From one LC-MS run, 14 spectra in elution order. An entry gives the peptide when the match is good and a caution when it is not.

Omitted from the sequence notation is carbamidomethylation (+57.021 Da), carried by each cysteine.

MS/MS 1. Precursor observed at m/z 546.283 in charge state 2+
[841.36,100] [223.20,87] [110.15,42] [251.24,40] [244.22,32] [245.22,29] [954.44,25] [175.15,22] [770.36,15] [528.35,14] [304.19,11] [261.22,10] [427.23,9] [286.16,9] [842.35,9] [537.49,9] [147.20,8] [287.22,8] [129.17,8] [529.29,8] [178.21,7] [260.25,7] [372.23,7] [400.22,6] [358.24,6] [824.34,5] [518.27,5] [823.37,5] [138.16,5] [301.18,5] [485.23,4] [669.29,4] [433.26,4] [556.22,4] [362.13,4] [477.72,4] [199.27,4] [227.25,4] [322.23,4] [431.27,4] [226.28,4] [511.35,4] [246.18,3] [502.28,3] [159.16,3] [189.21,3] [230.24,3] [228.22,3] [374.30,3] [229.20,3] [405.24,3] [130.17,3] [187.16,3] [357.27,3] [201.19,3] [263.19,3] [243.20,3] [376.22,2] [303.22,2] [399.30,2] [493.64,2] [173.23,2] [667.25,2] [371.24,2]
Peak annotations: 175.15 y1 +R | 427.23 y3 +HD | 556.22 y4 +E | 669.29 y5 +L | 770.36 y6 +T | 841.36 y7 +A | 954.44 y8 +I | 477.72 y8++ | 251.24 b2 +HI | 322.23 b3 +A | 823.37 y7-H2O | 304.19 b3-H2O | 405.24 b4-H2O | 518.27 b5-H2O | 223.20 a2 | 537.49 prec-H2O++ | 842.35 y7 iso1
Plausible peptides: {"HIATLEHDR": "99%"}
Molecular formula: C46H74N16O15 | Cleavages seen: 7 of 8 | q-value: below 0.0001 | Observed mass: 1090.551 Da

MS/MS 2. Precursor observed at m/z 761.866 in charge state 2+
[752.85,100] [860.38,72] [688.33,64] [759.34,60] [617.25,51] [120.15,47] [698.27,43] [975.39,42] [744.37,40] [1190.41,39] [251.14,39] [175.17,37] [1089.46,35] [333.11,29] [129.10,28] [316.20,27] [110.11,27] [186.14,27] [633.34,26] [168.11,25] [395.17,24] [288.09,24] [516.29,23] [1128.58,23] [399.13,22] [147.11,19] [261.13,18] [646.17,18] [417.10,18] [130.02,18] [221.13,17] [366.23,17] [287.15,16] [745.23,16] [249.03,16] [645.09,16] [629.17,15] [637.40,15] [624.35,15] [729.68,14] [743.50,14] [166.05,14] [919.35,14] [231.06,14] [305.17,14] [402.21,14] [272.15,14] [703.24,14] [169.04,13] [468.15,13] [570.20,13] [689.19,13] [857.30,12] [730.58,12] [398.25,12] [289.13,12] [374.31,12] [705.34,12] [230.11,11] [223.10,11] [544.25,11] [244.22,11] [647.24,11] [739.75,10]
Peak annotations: 175.17 y1 +R | 289.13 y2 +N | 402.21 y3 +L | 516.29 y4 +N | 617.25 y5 +T | 688.33 y6 +A | 759.34 y7 +A | 860.38 y8 +T | 975.39 y9 +D | 1089.46 y10 +N | 1190.41 y11 +T | 698.27 y13++ +GF | 186.14 b2 +QG | 333.11 b3 +F | 168.11 b2-H2O | 417.10 b4-NH3 | 646.17 b6-NH3 | 305.17 a3 | 752.85 prec-H2O++ | 120.15 F immonium | 689.19 y6 iso1
Plausible peptides: {"QGFTNDTAATNLNR": "99%"}
Molecular formula: C62H99N21O24 | Cleavages seen: 13 of 13 | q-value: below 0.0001 | Observed mass: 1521.717 Da

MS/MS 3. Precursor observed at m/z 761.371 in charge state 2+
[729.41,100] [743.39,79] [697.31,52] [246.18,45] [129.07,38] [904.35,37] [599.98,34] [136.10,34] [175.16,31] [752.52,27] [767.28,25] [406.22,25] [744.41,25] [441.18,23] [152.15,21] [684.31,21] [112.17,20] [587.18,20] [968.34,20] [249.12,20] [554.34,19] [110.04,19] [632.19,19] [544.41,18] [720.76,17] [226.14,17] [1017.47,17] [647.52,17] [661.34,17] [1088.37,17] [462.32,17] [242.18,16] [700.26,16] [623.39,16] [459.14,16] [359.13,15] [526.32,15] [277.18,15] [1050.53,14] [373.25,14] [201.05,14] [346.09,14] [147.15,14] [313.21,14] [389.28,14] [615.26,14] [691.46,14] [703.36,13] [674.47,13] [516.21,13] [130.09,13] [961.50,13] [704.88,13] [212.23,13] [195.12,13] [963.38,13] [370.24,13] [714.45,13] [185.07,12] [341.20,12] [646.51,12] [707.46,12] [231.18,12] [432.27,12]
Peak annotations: 175.16 y1 +R | 246.18 y2 +A | 406.22 y3 +C | 684.31 y5 +YD | 968.34 y7 +HM(+15.99) | 697.31 y11++ | 242.18 b2 +KL | 370.24 b3 +Q | 441.18 b4 +A | 554.34 b5 +L | 691.46 b6 +H | 526.32 a5 | 674.47 b6-NH3 or b11++ | 752.52 prec-H2O++ | 110.04 H immonium | 136.10 Y immonium
Plausible peptides: {"KLQALHM(+15.99)YDCAR": "99%"}
Molecular formula: C64H104N20O19S2 | Cleavages seen: 10 of 11 | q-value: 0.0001 | Observed mass: 1520.727 Da

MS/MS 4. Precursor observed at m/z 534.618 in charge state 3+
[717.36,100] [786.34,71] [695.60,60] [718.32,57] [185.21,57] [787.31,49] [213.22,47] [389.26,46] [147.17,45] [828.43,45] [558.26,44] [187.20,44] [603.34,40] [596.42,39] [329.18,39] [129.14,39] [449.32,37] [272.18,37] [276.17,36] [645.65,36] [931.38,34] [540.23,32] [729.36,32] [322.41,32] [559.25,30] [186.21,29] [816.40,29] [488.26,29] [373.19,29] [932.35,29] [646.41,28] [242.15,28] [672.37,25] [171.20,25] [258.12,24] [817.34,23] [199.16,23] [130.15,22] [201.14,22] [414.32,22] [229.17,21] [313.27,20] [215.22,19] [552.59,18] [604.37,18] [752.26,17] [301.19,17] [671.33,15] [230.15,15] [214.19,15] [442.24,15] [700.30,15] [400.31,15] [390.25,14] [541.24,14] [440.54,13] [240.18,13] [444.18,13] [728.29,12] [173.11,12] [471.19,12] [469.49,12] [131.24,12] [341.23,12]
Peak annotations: 147.17 y1 +K | 276.17 y2 +E | 389.26 y3 +I | 488.26 y4 +V | 603.34 y5 +D | 717.36 y6 +N | 816.40 y7 +V | 931.38 y8 +D | 301.19 b3 +GKD | 414.32 b4 +L | 471.19 b5 +G | 558.26 b6 +S | 671.33 b7 +L | 786.34 b8 +D | 728.29 b14++ | 129.14 y1-H2O | 258.12 y2-H2O | 540.23 b6-H2O | 390.25 y3 iso1 | 604.37 y5 iso1 | 718.32 y6 iso1
Plausible peptides: {"GKDLGSLDVNDVIEK": "99%"}
Molecular formula: C68H116N18O26 | Cleavages seen: 12 of 14 | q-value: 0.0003 | Observed mass: 1600.832 Da

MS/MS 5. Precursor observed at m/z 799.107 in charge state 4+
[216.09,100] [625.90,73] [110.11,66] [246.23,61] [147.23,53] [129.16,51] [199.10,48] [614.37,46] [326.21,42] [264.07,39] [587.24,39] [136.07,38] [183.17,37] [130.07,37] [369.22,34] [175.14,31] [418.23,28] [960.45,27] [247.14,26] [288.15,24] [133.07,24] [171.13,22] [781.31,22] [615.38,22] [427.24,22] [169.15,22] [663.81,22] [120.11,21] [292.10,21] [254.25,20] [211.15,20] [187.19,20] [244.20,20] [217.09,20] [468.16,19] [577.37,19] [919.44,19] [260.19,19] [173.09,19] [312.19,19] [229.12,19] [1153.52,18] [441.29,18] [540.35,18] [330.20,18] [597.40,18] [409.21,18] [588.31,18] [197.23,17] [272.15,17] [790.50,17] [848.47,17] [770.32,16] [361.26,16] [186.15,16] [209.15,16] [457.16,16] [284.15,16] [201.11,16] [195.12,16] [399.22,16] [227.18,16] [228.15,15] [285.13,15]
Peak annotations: 147.23 y1 +K | 246.23 y2 +V | 361.26 y3 +D | 418.23 y4 +G | 614.37 y6 +PV | 960.45 y10 | 292.10 b2 +CM | 129.16 y1-H2O | 229.12 y2-NH3 | 133.07 a1 | 264.07 a2 | 597.40 b10++ or y6-NH3 | 110.11 H immonium | 136.07 Y immonium | 615.38 y6 iso1
Plausible peptides: {"CMQM(+15.99)AM(+15.99)HGVDTPIDYLNSHGTSTPVGDVK": "60%", "CM(+15.99)QM(+15.99)AMHGVDTPIDYLNSHGTSTPVGDVK": "20%", "CM(+15.99)QMAM(+15.99)HGVDTPIDYLNSHGTSTPVGDVK": "10%"}
The peaks do not settle the modification site.
Observed mass: 3192.399 Da

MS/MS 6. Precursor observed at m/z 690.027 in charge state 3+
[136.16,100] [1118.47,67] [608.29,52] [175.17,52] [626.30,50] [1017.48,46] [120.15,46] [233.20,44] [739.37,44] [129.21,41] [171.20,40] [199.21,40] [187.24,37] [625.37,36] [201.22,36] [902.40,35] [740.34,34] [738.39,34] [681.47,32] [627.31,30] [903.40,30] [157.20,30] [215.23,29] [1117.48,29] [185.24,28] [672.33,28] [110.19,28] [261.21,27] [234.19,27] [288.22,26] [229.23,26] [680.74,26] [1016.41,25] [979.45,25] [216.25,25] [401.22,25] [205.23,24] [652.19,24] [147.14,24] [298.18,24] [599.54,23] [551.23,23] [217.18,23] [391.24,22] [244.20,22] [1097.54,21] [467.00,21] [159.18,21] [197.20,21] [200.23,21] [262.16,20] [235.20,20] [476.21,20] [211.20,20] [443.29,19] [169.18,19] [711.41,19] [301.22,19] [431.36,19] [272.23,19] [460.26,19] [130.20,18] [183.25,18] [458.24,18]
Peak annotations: 175.17 y1 +R | 1097.54 y10 | 187.24 b2 +AD | 401.22 b4 +IT | 458.24 b5 +G | 157.20 y1-H2O | 159.18 a2 | 272.23 a3 | 110.19 H immonium
Plausible peptides: {"ADITGETLGISEVNGHSLVR": "90%"}
Molecular formula: C87H146N26O32 | Cleavages seen: 5 of 19 | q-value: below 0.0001 | Observed mass: 2067.059 Da

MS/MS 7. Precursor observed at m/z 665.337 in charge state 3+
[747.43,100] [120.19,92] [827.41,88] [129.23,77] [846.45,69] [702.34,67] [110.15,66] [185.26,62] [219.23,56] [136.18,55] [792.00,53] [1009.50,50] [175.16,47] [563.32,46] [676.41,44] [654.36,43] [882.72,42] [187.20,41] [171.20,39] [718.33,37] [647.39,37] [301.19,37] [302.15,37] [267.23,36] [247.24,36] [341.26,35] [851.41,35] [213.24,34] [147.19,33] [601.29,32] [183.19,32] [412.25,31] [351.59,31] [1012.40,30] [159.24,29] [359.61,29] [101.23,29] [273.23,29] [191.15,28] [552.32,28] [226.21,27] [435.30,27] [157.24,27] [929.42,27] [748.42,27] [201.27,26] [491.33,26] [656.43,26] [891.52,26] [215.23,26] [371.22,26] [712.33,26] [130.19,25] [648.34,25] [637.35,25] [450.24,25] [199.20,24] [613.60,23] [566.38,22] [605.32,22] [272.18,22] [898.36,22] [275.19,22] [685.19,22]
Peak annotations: 175.16 y1 +R | 435.30 y3 +FL | 563.32 y4 +Q | 676.41 y5 +L | 747.43 y6 +A | 846.45 y7 +V | 1009.50 y8 +Y | 792.00 y13++ | 827.41 y14++ +A | 552.32 y14+++ | 891.52 y15++ +Q | 341.26 b3 +DPQ | 412.25 b4 +A | 120.19 F immonium | 136.18 Y immonium
Plausible peptides: {"DPQASENDKYVALQFLR": "99%"}
Molecular formula: C88H136N24O29 | Cleavages seen: 10 of 16 | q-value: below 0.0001 | Observed mass: 1992.989 Da

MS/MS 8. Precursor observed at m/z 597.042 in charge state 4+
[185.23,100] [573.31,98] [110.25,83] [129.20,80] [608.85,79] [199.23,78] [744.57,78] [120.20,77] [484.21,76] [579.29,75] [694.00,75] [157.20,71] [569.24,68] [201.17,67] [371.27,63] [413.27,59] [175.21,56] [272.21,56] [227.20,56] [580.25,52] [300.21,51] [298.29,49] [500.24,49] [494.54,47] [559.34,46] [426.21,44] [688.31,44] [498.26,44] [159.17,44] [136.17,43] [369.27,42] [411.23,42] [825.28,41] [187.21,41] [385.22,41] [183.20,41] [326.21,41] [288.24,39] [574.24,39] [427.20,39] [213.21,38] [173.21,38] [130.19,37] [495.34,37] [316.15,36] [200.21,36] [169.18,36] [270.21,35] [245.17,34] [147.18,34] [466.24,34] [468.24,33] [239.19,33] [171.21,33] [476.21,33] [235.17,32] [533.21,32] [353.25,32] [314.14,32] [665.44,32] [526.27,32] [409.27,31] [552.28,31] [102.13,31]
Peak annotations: 175.21 y1 +R | 573.31 y4 +HFN | 688.31 y5 +D | 825.28 y6 +H | 665.44 y10++ | 694.00 y11++ +G | 744.57 y12++ +T | 185.23 b2 +LA | 314.14 b3 +E | 157.20 a2 or y1-H2O | 500.24 b5 or b10++ | 110.25 H immonium | 120.20 F immonium | 136.17 Y immonium | 574.24 y4 iso1
Plausible peptides: {"LAEDALEGVTGLVEYHDHFNR": "99%"}
Molecular formula: C105H157N29O35 | Cleavages seen: 9 of 20 | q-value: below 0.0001 | Observed mass: 2384.139 Da

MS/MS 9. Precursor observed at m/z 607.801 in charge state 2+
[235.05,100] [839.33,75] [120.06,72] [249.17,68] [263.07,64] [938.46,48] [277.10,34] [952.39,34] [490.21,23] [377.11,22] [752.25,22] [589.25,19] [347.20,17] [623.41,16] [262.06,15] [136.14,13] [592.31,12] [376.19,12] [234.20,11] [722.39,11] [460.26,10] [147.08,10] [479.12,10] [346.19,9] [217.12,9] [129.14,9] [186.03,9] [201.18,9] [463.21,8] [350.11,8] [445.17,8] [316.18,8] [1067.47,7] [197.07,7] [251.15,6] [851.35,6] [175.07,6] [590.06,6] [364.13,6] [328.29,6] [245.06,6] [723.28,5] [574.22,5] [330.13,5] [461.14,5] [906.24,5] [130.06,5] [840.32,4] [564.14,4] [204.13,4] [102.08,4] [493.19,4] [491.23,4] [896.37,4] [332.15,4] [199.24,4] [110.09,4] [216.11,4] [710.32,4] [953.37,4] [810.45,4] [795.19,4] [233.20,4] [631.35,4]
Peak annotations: 147.08 y1 +K | 262.06 y2 +D | 377.11 y3 +D | 490.21 y4 +L | 589.25 y5 +V | 752.25 y6 +Y | 839.33 y7 +S | 952.39 y8 +I | 263.07 b2 +DF | 376.19 b3 +I | 463.21 b4 +S | 953.37 b8 | 129.14 y1-H2O | 445.17 b4-H2O | 235.05 a2 | 810.45 a7 | 120.06 F immonium | 136.14 Y immonium | 491.23 y4 iso1 | 590.06 y5 iso1 | 840.32 y7 iso1
Plausible peptides: {"DFISYVLDDK": "99%"}
Molecular formula: C56H83N11O19 | Cleavages seen: 8 of 9 | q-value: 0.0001 | Observed mass: 1213.587 Da

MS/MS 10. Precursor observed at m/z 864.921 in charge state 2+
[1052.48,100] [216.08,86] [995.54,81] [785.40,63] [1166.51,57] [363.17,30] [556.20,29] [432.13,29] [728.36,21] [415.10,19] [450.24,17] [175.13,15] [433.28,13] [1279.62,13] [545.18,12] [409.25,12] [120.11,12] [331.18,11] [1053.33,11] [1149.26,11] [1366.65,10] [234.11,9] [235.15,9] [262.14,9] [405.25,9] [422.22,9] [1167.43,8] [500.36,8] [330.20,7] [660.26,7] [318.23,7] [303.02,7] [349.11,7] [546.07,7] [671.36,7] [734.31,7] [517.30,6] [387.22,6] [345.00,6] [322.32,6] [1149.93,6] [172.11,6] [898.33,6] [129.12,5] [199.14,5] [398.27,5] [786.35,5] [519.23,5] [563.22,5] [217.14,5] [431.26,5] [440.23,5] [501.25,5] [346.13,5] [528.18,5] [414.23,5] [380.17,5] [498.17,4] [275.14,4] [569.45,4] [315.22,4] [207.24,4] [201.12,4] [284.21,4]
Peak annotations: 175.13 y1 +R | 322.32 y2 +F | 409.25 y3 +S | 556.20 y4 +F | 671.36 y5 +D | 728.36 y6 +G | 785.40 y7 +G | 898.33 y8 +L | 995.54 y9 +P | 498.17 y9++ | 1052.48 y10 +G | 1166.51 y11 +N | 1279.62 y12 +L | 1366.65 y13 +S | 216.08 b2 +TN | 363.17 b3 +F | 450.24 b4 +S | 563.22 b5 +L | 734.31 b7 +NG | 199.14 b2-NH3 | 432.13 b4-H2O | 545.18 b5-H2O | 660.26 b6-NH3 | 422.22 a4 | 120.11 F immonium | 786.35 y7 iso1 | 1053.33 y10 iso1 | 1167.43 y11 iso1
Plausible peptides: {"TNFSLNGPLGGDFSFR": "99%"}
Molecular formula: C78H113N21O24 | Cleavages seen: 14 of 15 | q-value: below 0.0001 | Observed mass: 1727.827 Da

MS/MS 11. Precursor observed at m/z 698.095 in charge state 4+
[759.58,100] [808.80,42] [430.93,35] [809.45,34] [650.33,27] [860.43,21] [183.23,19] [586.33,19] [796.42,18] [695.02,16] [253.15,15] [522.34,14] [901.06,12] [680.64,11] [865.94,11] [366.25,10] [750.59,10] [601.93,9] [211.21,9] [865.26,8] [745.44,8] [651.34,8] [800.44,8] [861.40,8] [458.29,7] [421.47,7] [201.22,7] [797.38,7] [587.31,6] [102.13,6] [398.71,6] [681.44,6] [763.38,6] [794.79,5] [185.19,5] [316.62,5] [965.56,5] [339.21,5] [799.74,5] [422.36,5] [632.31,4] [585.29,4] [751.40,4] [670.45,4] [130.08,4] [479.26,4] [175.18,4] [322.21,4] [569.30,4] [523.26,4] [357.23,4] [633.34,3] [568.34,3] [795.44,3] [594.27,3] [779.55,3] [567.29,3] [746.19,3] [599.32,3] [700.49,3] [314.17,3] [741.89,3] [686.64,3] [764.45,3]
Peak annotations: 175.18 y1 +R | 322.21 y2 +M(+15.99) | 211.21 y3++ +V | 522.34 y4 +T | 650.33 y5 +Q | 763.38 y6 +I | 860.43 y7 +P | 430.93 y7++ | 253.15 b2 +DH | 366.25 b3 +L | 479.26 b4 +L | 594.27 b5 +D | 601.93 b10++ | 695.02 b11++ +W | 759.58 b12++ +E | 865.26 b14++ +VL | 901.06 b15++ +A | 965.56 b16++ +E | 745.44 y6-H2O | 750.59 b12-H2O++ | 808.80 b13++ or y20+++ | 523.26 y4 iso1 | 651.34 y5 iso1 | 764.45 y6 iso1 | 861.40 y7 iso1
Plausible peptides: {"DHLLDELDHNWEVLAEPIQTVM(+15.99)R": "99%"}
Molecular formula: C122H189N33O40S | Cleavages seen: 16 of 22 | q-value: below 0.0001 | Observed mass: 2788.351 Da

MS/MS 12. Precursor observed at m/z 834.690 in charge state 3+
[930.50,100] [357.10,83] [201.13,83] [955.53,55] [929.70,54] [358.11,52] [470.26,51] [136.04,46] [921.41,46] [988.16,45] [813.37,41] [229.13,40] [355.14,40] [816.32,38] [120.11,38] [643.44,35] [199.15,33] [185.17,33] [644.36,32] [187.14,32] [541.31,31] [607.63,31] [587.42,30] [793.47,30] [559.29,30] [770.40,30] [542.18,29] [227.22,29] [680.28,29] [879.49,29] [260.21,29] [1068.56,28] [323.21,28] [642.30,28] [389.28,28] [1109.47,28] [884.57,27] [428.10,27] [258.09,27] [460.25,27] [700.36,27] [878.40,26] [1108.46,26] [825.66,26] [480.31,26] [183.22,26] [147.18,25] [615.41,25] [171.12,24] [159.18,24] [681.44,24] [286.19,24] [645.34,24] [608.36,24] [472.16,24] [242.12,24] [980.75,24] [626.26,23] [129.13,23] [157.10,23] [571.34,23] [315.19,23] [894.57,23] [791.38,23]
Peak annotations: 147.18 y1 +K | 260.21 y2 +L | 199.15 y3++ +H | 615.41 y5 +SM | 930.50 y8 +SEV | 229.13 b2 +(+42.01)-EG | 793.47 b7 | 988.16 b17++ | 129.13 y1-H2O | 571.34 b5-H2O | 201.13 a2 | 120.11 F immonium | 136.04 Y immonium | 159.18 W immonium
Plausible peptides: {"(+42.01)-EGSWSGFRYDDDDSEVSMHLK": "90%"}
Molecular formula: C107H152N28O40S | Cleavages seen: 8 of 20 | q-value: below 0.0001 | Observed mass: 2501.048 Da

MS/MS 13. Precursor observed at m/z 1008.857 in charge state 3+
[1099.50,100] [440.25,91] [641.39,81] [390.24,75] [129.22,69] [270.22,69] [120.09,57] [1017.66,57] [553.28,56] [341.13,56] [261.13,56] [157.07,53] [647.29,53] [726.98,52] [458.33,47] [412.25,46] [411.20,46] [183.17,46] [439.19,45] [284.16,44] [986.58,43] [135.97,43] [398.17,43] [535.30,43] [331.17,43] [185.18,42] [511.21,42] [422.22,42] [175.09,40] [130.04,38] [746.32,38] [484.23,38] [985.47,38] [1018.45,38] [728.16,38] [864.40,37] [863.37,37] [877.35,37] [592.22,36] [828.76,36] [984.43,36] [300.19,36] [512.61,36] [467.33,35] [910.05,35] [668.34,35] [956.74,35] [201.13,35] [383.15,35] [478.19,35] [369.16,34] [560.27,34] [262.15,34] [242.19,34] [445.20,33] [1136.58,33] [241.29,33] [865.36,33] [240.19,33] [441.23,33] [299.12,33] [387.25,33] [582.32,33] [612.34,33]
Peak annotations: 261.13 y3 +GGK | 390.24 y4 +E | 560.27 y6 +AV | 647.29 y7 +S | 877.35 y9 +MV | 1136.58 y12 +ATS | 1017.66 y21++ | 157.07 b2 +GV | 270.22 b3 +L | 458.33 b5 +ST | 242.19 a3 | 746.32 y8 or b15++ | 135.97 Y immonium
Plausible peptides: {"GVLSTIGSIYGEQDAVVKAATSMVSAVEGGK": "90%"}
Molecular formula: C130H218N34O46S | Cleavages seen: 10 of 30 | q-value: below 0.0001 | Observed mass: 3023.549 Da

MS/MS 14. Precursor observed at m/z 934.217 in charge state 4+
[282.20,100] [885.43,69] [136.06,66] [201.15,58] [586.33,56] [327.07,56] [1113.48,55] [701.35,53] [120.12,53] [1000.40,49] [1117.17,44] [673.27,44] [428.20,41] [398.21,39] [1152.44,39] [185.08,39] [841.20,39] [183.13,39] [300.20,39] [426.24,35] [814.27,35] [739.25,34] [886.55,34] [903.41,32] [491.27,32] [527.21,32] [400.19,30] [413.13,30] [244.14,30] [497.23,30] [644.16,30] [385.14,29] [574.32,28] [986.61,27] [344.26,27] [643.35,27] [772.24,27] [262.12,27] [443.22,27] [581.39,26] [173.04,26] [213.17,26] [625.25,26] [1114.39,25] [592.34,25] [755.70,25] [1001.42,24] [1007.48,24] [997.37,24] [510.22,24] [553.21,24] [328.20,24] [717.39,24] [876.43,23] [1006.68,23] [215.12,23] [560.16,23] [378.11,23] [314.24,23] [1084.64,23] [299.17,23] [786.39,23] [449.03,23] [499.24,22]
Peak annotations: 244.14 y2 +PK | 400.19 y3 +R | 499.24 y4 +V | 586.33 y5 +S | 701.35 y6 +D | 814.27 y7 +I | 885.43 y8 +A | 1000.40 y9 +D | 1113.48 y10 +I | 876.43 y16++ | 1007.48 y18++ +M(+15.99)N | 1117.17 y20++ +GY | 1152.44 y21++ +A | 201.15 b2 +VT | 300.20 b3 +V | 413.13 b4 +I | 643.35 b6 +DD | 903.41 b8 +FI | 510.22 b5-H2O | 625.25 b6-H2O | 772.24 b7-H2O | 173.04 a2 | 385.14 a4 | 120.12 F immonium | 136.06 Y immonium | 886.55 y8 iso1 | 1001.42 y9 iso1 | 1114.39 y10 iso1
Plausible peptides: {"VTVIDDFITPDNVAGYM(+15.99)NAGFTYVIDAIDSVRPK selected as M+1": "80%", "VTVIDDFITPDNVAGYM(+15.99)DAGFTYVIDAIDSVRPK": "10%"}
The fragments do not clearly separate these candidates.
Observed mass: 3732.839 Da (M+1 peak)

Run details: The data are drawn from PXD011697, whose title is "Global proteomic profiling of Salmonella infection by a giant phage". Sample species: Salmonella phage SPN3US. Recorded for this sample: material: cells; medium: M9CA medium with glucose. The protease here was trypsin. Data were collected on Orbitrap Fusion Lumos. Expect fragment mass errors of up to 0.5 m/z.